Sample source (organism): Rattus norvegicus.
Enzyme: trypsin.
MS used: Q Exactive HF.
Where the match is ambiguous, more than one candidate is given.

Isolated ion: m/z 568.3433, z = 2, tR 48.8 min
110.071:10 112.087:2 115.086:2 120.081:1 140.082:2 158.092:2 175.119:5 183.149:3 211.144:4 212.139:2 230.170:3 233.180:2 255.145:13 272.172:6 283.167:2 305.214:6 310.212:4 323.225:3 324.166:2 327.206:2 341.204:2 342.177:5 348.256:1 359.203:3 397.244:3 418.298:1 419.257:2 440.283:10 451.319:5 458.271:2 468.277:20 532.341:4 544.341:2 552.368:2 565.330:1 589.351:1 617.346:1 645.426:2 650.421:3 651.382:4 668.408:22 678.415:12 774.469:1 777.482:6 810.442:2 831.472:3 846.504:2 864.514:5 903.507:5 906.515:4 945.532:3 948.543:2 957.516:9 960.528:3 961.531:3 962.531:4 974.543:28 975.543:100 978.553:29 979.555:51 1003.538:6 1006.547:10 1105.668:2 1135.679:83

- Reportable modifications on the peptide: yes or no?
  Yes, modified as follows: a TMTpro tag on the N-terminus.

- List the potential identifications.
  {"(tmtpro)-YPIVSPR": "almost certain, 99%"}

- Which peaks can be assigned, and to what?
  1135.679 (precursor) | 668.408 (y6) | 468.277 (b1) | 255.145 (y2-NH3) | 678.415 (b3) | 440.283 (a1) | 777.482 (b4) | 305.214 (intact tag) | 272.172 (y2) | 175.119 (y1) | 342.177 (y3-NH3) | 864.514 (b5) | 651.382 (y6-NH3) | 310.212 (PIV internal) | 397.244 (PIVS internal) | 650.421 (a3) | 359.203 (y3) | 458.271 (y4) | 846.504 (b5-H2O) | 158.092 (y1-NH3) | 112.087 (immonium R-NH3) | 565.330 (b2)

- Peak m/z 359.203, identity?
  m/z 359.203 is due to y3, that is, the last 3 residues (SPR), charge 1+.

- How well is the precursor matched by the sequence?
  Theory gives m/z 568.3434; the error is then -0.1 ppm.